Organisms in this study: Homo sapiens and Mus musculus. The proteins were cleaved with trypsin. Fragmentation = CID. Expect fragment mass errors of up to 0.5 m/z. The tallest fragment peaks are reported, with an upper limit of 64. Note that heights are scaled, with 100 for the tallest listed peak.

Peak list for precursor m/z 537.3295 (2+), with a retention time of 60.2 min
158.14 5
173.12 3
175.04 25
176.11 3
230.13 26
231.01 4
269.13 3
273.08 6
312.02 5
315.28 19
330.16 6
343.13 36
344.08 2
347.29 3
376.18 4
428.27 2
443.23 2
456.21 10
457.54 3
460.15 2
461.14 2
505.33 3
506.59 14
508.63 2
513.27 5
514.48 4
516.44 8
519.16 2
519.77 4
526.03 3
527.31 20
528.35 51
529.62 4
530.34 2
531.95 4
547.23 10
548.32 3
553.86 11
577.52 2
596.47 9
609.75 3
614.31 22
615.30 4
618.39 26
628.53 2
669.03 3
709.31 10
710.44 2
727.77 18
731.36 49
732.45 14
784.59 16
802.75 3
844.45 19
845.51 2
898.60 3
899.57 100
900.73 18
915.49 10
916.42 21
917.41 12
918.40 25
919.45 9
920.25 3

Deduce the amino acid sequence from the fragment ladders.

Converting the precursor at m/z 537.3295 (2+) to neutral mass gives 1072.644 Da.

y series, read from the C-terminus, beginning at water plus a proton (19.018):
y1 175.04: +156.02 = R
y3 347.29: +172.25 = tentatively A + T, or D + G, order unknown
y4 460.15: +112.86 = L/I
y5 547.23: +87.08 = S
y6 618.39: +71.16 = A
y7 731.36: +112.97 = L/I
How far from the last y ion to MH+? 342.29 = L/I with the terminal +229.16

b ladder (N-terminus first), start = proton (1.007):
b1 343.13: +342.12 = L/I with the terminal +229.16
b2 456.21: +113.08 = L/I
b3 527.31: +71.10 = A
b4 614.31: +87.00 = S
b6 784.59: +170.28 = tentatively A + V, or G + L/I, order unknown
b7 899.57: +114.98 = D
Step from the final b ion to the whole peptide (MH+ - H2O): 156.07 = R

b 784.59 plus y 347.29 differs from the neutral mass plus two protons by 57.22 = G

Spectrum assigned to [TMT6plex]-ILASLGDR (calc. 1072.644 Da). The mass differences alone cannot distinguish L from I.

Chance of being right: 99%
Annotated peaks:
- y1, 175.04
- y2-NH3, 273.08
- a1, 315.28
- y3-NH3, 330.16
- b1, 343.13
- y3, 347.29
- a2, 428.27
- y4-NH3, 443.23
- b2, 456.21
- y4, 460.15
- b3, 527.31
- parent-H2O++, 528.35
- y5, 547.23
- y5 isotope, 548.32
- b4-H2O, 596.47
- b4, 614.31
- b4 isotope, 615.30
- y6, 618.39
- b5-H2O, 709.31
- y7, 731.36
- y7 isotope, 732.45
- b6, 784.59
- b7, 899.57
- b7 isotope, 900.73